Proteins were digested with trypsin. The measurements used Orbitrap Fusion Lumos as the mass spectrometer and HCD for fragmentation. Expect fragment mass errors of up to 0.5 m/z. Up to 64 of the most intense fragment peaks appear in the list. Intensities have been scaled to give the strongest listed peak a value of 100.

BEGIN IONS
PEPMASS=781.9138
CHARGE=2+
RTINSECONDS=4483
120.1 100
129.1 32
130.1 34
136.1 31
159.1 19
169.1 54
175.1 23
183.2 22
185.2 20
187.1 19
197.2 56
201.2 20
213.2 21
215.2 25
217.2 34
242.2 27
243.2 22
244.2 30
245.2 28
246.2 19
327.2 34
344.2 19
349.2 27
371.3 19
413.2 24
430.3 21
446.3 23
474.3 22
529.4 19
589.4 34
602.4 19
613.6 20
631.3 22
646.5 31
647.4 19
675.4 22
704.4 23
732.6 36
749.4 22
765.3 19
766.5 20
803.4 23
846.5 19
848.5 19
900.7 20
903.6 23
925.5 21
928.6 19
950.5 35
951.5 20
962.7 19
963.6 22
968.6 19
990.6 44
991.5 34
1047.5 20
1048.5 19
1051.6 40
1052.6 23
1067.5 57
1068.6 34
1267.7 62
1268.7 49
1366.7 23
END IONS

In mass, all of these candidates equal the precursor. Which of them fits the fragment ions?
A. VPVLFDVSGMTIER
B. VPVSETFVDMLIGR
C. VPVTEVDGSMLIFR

Answer: B

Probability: 0.99
Peak labels: y1 = 175.1; y5 = 589.4; y6 = 704.4; y7 = 803.4; y8 = 950.5; y9 = 1051.6; y11 = 1267.7; y12 = 1366.7; y13++ = 732.6; b2 = 197.2; y2-NH3 = 215.2; y3-H2O = 327.2; a2 = 169.1; immonium F = 120.1; y8 M+1 = 951.5; y9 M+1 = 1052.6; y11 M+1 = 1268.7